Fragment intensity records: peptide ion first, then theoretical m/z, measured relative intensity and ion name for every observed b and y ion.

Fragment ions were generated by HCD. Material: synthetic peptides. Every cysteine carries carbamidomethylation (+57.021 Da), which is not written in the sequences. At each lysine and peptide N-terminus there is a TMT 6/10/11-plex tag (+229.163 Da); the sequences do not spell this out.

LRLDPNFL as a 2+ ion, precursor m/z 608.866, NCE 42
132.102 2 y1
279.170 4 y2
343.254 3 b1
364.237 100 b4^2+
412.763 3 b5^2+
469.785 8 b6^2+
490.266 2 y4
499.355 3 b2
543.319 1 b7^2+
612.439 2 b3
727.466 11 b4
938.562 5 b6

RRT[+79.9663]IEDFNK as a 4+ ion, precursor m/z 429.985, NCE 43
181.462 5 b2^3+
193.639 3 b1^2+
241.800 9 b3^3+
271.690 15 b2^2+
322.509 4 b5^3+
360.852 6 b6^3+
376.276 100 y1
386.271 15 b1
418.739 7 b4^2+
483.260 46 b5^2+
490.319 41 y2
540.774 18 b6^2+
637.387 3 y3

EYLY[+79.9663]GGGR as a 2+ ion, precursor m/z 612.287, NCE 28
175.119 69 y1
232.140 26 y2
289.162 10 y3
346.183 16 y4
359.213 100 b1
522.276 40 b2
589.213 13 y5
635.360 41 b3
702.297 24 y6
865.360 50 y7
878.390 24 b4
935.411 20 b5
992.433 23 b6
1049.454 33 b7

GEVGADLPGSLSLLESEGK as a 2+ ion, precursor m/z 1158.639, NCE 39
287.192 5 b1
376.276 9 y1
416.234 29 b2
433.297 26 y2
515.303 14 b3
562.340 8 y3
572.324 15 b4
643.361 8 b5
649.372 22 y4
758.388 100 b6
778.414 14 y5
871.472 31 b7
891.498 13 y6
1004.583 6 y7
1025.547 3 b9
1091.615 9 y8
1112.578 3 b10
1204.699 3 y9
1225.663 4 b11
1291.731 3 y10
1312.695 4 b12
1348.752 3 y11
1425.779 2 b13
1445.805 20 y12
1558.889 7 y13

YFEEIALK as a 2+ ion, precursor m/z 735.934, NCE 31
376.276 56 y1
393.234 81 b1
489.360 58 y2
540.302 47 b2
560.397 78 y3
669.345 55 b3
673.481 41 y4
798.387 100 b4
802.524 40 y5
911.471 74 b5
931.566 69 y6
982.508 99 b6
1078.635 96 y7
1095.592 67 b7

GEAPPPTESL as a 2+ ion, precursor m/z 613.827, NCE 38
132.102 7 y1
219.134 10 y2
287.192 1 b1
416.234 14 b2
487.271 100 b3
546.277 1 y5
584.324 24 b4
643.330 4 y6
681.377 1 b5
740.383 2 y7
879.477 3 b7
1008.520 2 b8

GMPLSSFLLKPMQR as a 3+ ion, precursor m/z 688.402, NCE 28
175.119 24 y1
287.192 5 b1
418.232 33 b2
444.768 12 y5^2+
501.310 9 y6^2+
531.271 46 y4
557.852 11 y7^2+
628.369 9 b4
631.386 9 y8^2+
674.902 9 y9^2+
715.401 7 b5
718.418 5 y10^2+
766.967 100 b10^2+
774.960 3 y11^2+
802.433 15 b6
823.487 40 y12^2+
888.529 9 y5
889.007 5 y13^2+
945.043 17 b13^2+
949.501 12 b7
1001.613 11 y6
1062.586 4 b8
1114.697 4 y7
1175.670 4 b9

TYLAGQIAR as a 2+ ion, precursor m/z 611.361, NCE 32
175.119 92 y1
246.156 7 y2
331.218 35 b1
359.240 4 y3
494.281 29 b2
544.320 21 y5
607.365 43 b3
615.357 30 y6
678.402 48 b4
728.441 34 y7
735.424 23 b5
863.482 100 b6
891.505 57 y8
976.567 35 b7
1047.604 34 b8

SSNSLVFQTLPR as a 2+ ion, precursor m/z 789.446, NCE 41
175.119 33 y1
272.172 48 y2
317.202 24 b1
385.256 13 y3
404.234 12 b2
486.303 11 y4
518.277 22 b3
605.309 69 b4
614.362 8 y5
718.393 100 b5
761.430 14 y6
817.462 89 b6
860.499 12 y7
964.530 26 b7
973.583 8 y8
1060.615 10 y9
1092.589 12 b8
1174.658 6 y10
1193.636 4 b9
1261.690 9 y11